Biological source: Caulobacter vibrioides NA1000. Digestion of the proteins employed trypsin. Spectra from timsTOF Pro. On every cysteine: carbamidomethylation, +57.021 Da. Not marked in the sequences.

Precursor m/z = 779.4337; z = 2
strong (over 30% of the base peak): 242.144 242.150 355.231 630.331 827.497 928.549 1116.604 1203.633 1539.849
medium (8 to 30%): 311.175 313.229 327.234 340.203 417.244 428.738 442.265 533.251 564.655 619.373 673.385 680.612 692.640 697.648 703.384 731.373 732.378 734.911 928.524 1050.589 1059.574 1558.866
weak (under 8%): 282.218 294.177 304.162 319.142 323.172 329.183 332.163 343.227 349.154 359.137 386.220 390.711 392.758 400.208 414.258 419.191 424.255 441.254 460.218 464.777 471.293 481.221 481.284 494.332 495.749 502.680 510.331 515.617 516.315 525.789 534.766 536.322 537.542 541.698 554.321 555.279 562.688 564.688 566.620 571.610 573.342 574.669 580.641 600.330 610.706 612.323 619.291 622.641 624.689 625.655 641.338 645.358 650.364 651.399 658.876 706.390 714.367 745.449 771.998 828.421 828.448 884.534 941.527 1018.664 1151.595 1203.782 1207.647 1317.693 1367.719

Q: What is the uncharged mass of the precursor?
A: Using (m/z − 1.00728) × 2, the mass is 1556.853 Da.

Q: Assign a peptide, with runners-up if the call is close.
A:
1. AGLLSGMTPLTVLER (0.99)

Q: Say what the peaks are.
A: b3 (242.150); y2 (304.162); b4 (355.231); y7^2 (414.258); y3 (417.244); b5-H2O (424.255); b5 (442.265); y8^2 (464.777); b6-H2O (481.284); y4 (516.315); y5-NH3 (600.330); b7-H2O (612.323); b7 (630.331); y12-NH3^2 (650.364); y12^2 (658.876); a8 (703.384); y13-H2O^2 (706.390); b8 (731.373); y14-H2O^2 (734.911); y7 (827.497); b9 (828.421); y8 (928.549); b10 (941.527); y9 (1059.574); y10 (1116.604); y11 (1203.633)

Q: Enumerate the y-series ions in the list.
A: y2, y3, y4, y7, y8, y9, y10, y11 and y12.

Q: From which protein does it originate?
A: Conserved hypothetical cytosolic protein (CCNA_01139, A0A0H3C6K4), residues 580 to 594.